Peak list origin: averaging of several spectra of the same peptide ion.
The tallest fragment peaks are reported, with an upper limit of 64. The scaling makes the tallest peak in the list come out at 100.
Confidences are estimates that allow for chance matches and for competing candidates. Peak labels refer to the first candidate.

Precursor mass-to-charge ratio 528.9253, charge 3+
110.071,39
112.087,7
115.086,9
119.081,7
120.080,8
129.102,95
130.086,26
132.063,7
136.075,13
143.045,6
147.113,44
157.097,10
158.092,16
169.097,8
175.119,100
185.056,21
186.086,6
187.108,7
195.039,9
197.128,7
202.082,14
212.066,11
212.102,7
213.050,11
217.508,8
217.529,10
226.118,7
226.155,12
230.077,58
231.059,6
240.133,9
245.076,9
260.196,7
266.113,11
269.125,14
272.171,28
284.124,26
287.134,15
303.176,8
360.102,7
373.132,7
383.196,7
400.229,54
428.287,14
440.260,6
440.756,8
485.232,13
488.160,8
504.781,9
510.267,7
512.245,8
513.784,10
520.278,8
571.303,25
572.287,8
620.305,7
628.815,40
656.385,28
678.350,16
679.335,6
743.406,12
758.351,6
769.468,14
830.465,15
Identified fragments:
y1	175.119
y2	303.176
y3	400.229
y5	656.385
y6	769.468
y8²⁺	513.784
y9²⁺	571.303
y10²⁺	628.815
y11²⁺	678.350
b2	230.077
y1-NH3	158.092
y7-NH3²⁺	440.756
y8-H2O²⁺	504.781
y10-NH3²⁺	620.305
b2-H2O	212.066
b2-NH3	213.050
a2	202.082
internal PQ	226.118
internal KP	226.155
internal DD	231.059
internal DE	245.076
internal DDE	360.102
internal DEQ	373.132
internal DDEQ	488.160
imm(R-NH3)	112.087
Best match: DNVDDEQIQKPQR (99%)
Modifications: none
Calculated mass: 1583.7540 Da
Share of listed intensity explained: 46%
Protein: Magnesium-transporting ATPase, P-type 1 (mgtA, P0ABB8)
Residues: 747-759

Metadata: The sample is from Escherichia coli. Fragmented using HCD.